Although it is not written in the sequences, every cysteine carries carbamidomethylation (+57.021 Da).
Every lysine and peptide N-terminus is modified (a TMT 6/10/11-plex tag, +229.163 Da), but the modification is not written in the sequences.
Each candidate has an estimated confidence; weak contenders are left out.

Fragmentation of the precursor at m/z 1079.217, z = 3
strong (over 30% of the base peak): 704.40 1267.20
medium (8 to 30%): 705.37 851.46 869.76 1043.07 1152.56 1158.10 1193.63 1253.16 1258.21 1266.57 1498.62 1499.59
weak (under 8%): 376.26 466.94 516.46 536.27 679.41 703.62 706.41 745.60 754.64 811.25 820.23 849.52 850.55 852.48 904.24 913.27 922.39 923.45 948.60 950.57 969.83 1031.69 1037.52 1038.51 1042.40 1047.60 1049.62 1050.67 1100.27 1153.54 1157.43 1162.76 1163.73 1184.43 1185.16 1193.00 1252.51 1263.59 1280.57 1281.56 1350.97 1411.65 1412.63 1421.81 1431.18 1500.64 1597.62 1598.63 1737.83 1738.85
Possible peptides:
1. HQALGITVLGSNSMVSMQDDAFPACK [99%]
Molecular formula: C133[13C]8H229N35[15N]2O43S3
Monoisotopic mass: 3234.6241 Da
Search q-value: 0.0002
Protein match: Microtubule-associated protein 1S (MAP1S, Q66K74)
Residues: 1031-1056
Precursor neutral mass: 3234.629 Da
Peak annotations:
y1: 376.26
y2: 536.27
y4: 704.40
y5: 851.46
y6: 922.39
y8: 1152.56
y9: 1280.57
y10: 1411.65
y11: 1498.62
y12: 1597.62
b4: 679.41
b6: 849.52
b7: 950.57
b8: 1049.62
b9: 1162.76
b13++: 754.64
b15: 1737.83
b15++: 869.76
b19++: 1100.27
b21++: 1193.00
b22++: 1266.57
b8-H2O: 1031.69
b25-H2O++: 1421.81
y4 13C: 705.37
b6 13C: 850.55
y5 13C: 852.48
y6 13C: 923.45
b8 13C: 1050.67
y8 13C: 1153.54
b9 13C: 1163.73
y9 13C: 1281.56
y10 13C: 1412.63
y11 13C: 1499.59
y12 13C: 1598.63
b15 13C: 1738.85

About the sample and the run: Species: Homo sapiens. Sample conditions: run type: fraction series; strain: Jurkat; material: cells; health: T-cell acute lymphoblastic leukemia cell line; time: 4 hours; tmt channels: vehicle (DMSO) x3, ALV1 1 µM, ALV2 1 µM; fraction: 4. Protease used: trypsin. Spectra were recorded on Orbitrap Fusion Lumos using CID fragmentation. Fragment tolerance: 0.5 m/z.